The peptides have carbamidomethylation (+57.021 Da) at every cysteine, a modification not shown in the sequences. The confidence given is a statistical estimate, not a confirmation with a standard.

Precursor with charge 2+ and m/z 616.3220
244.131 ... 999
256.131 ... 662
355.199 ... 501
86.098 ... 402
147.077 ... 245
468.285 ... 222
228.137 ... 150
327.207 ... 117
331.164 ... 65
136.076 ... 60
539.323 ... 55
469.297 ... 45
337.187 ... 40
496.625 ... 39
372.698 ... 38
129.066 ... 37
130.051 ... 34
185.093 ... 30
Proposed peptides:
1. (fo)-NLVLAAGAYSPQ (85%)
2. anything else (15%)
Calculated monoisotopic mass: 1230.6245 Da
Precursor error: +4.1 ppm
From protein: Transcription initiation factor TFIID subunit 5 (TAF5, Q15542)
Organism: Homo sapiens
Order taken from the database: N1-L2, A6-Y9
Peak identities: y2 (244.13), b2 (256.13), b3 (355.20), imm L/I (86.10), y1 (147.08), b4 (468.29), a2 (228.14), a3 (327.21), y3 (331.16), imm Y (136.08), b5 (539.32), b3-H2O (337.19), y1-H2O (129.07), y1-NH3 (130.05), int SP (185.09)

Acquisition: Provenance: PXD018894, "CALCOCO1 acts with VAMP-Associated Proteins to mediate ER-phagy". This one is from Homo sapiens. Sample conditions: strain: Flp-In T-REx HEK293; material: cell lysate; genotype: stable expression of EGFP-CALCOCO1; treatment: bait: EGFP-CALCOCO1; extract: GFP immunoprecipitate. The peptides come from proteins digested with trypsin. Fragmentation: HCD; instrument: Q Exactive.